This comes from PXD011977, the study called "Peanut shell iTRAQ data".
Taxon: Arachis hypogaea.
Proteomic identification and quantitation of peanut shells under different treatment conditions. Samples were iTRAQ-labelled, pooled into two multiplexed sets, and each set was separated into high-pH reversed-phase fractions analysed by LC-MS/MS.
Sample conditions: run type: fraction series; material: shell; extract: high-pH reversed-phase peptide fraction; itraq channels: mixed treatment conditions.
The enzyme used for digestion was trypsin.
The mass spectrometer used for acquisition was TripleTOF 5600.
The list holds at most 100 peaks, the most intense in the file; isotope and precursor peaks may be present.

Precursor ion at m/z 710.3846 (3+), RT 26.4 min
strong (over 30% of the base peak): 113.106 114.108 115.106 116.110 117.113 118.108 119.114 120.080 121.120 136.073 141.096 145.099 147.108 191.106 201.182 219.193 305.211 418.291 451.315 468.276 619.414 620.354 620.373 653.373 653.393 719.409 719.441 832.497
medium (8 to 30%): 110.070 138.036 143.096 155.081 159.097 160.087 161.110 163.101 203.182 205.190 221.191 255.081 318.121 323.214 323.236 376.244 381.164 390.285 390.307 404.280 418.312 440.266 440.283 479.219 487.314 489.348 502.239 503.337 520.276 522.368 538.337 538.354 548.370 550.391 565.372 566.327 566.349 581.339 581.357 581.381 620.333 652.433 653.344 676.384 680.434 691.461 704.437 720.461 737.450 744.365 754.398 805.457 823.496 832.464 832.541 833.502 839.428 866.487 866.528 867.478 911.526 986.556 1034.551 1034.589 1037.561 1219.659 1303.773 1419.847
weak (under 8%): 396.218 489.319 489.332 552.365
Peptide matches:
1) [+304.2054]-ISDVLSDNASGISDK[+304.2054] | near certain
PTMs: an iTRAQ 8-plex tag on the N-terminus and an iTRAQ 8-plex tag on K15 | Formula: C76[13C]14H153N23[15N]2O33 | Theoretical neutral mass: 2128.1473 Da | Error: -7.2 ppm | Bonds covered: 10 of 14 | Protein match: Glycosyltransferase (Ahy_A03g011199, A0A445DPZ5) | Residues: 194-208 | Species: Arachis hypogaea | Neutral mass: 2128.132 Da | Order taken from the database: S2-D3, S6-D7, N8-A9, G11-I12
Ions assigned: 113.106 is reporter | 114.108 is reporter | 115.106 is reporter | 116.110 is reporter | 117.113 is reporter | 118.108 is reporter | 119.114 is reporter | 121.120 is reporter | 305.211 is whole tag | 390.307 is a(1) | 418.291 is b(1) | 451.315 is y(1) | 487.314 is b(2)-H2O | 566.349 is y(2) | 620.354 is b(3) | 653.373 is y(3) | 719.409 is b(4) | 805.457 is y(5)-H2O | 823.496 is y(5) | 832.497 is b(5) | 833.502 is b(5) iso1 | 1034.551 is b(7) | 1219.659 is b(9)